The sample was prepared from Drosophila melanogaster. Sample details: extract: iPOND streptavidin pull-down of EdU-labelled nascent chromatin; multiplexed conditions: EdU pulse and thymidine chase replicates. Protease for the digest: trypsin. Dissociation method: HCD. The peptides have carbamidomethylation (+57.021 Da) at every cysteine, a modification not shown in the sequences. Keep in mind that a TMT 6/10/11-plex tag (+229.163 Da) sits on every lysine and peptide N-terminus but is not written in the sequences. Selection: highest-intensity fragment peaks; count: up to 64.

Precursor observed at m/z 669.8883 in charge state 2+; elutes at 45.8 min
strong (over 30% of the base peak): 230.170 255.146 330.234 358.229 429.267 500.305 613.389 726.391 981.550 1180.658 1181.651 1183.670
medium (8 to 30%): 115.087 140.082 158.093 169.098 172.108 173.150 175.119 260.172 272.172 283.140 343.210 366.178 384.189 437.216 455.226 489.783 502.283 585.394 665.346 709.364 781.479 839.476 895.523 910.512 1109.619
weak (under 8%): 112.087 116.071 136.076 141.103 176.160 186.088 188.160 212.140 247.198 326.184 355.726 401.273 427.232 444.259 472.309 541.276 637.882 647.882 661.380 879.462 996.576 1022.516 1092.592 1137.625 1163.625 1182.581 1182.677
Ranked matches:
1) QAALPANTAPR 99%
Modifications: only the fixed ones; Chemical formula: C55[13C]4H100N17[15N]O17; Bond coverage: 9 of 10; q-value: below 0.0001; Neutral mass: 1337.762 Da
Annotation: 613.389 = b4; 500.305 = b3; 230.170 = whole tag; 726.391 = y7; 255.146 = y2-NH3; 981.550 = y10; 358.229 = b1; 429.267 = b2; 330.234 = a1; 910.512 = y9; 283.140 = internal PAN; 272.172 = y2; 175.119 = y1; 781.479 = b6; 839.476 = y8; 895.523 = b7; 455.226 = internal PANTA; 169.098 = internal PA; 158.093 = y1-NH3; 343.210 = y3; 384.189 = internal PANT; 585.394 = a4; 709.364 = y7-NH3; 472.309 = a3; 427.232 = y4-NH3; 541.276 = y5-NH3; 112.087 = imm R-NH3; 401.273 = a2; 186.088 = internal AN; 444.259 = y4; 996.576 = b8; 141.103 = internal PA-CO; 326.184 = y3-NH3; 661.380 = precursor-NH3++